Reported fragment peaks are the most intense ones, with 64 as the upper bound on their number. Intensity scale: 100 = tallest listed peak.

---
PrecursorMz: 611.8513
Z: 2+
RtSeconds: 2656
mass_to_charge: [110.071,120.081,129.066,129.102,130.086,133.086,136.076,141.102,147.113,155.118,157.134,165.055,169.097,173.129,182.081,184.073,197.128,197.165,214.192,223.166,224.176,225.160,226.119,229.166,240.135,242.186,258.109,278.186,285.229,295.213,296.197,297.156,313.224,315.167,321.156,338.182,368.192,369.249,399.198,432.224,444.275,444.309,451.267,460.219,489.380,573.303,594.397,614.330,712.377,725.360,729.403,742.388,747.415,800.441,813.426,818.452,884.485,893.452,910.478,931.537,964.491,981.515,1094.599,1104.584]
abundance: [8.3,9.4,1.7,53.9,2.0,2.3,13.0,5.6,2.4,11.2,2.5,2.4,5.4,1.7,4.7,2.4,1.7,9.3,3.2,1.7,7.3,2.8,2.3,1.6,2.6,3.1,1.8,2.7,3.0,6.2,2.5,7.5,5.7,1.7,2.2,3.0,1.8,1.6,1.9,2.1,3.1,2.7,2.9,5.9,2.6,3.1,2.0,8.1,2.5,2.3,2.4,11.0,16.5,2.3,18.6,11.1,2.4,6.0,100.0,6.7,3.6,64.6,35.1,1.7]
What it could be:
1) KLAPAQYIRY	very high, 99%
PTMs: none; Calculated mass: 1221.6870 Da; Bond coverage: 9 of 9; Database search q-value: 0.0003; From protein: SNW domain-containing protein 1 (SNW1, Q13573); Precursor neutral mass: 1221.688 Da; Order not fixed by the main ion series: none
Labelled peaks:
- 136.076: imm Y
- 141.102: int AP-CO
- 169.097: int AP
- 182.081: y(1)+
- 214.192: a(2)+
- 224.176: b(2)-H2O+
- 225.160: b(2)-NH3+
- 240.135: int APA
- 242.186: b(2)+
- 285.229: a(3)+
- 295.213: b(3)-H2O+
- 296.197: b(3)-NH3+
- 297.156: int PAQ
- 313.224: b(3)+
- 321.156: y(2)-NH3+
- 338.182: y(2)+
- 368.192: int APAQ
- 451.267: y(3)+
- 460.219: int PAQY
- 573.303: int PAQYI
- 614.330: y(4)+
- 725.360: y(5)-NH3+
- 729.403: int PAQYIR
- 742.388: y(5)+
- 813.426: y(6)+
- 893.452: y(7)-NH3+
- 910.478: y(7)+
- 964.491: y(8)-NH3+
- 981.515: y(8)+
- 1094.599: y(9)+

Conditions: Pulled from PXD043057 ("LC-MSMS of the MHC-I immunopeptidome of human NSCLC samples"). This sample is of Homo sapiens origin. Proteogenomic study of the MHC class I immunopeptidome of primary non-small cell lung cancer tumors, using sample-specific RNA-seq databases to identify MHC I-associated peptides and classify them as mutated or unmutated tumor antigens. All runs are tumor samples from individual patients, some injected twice, with no treatment or control groups. The sample: material: lung tumor tissue; clinical group: non-small cell lung carcinoma; extract: MHC class I immunoprecipitation (W6/32), eluted peptides. The peptides were not produced by a protease digestion step. These spectra were measured on orbitrap.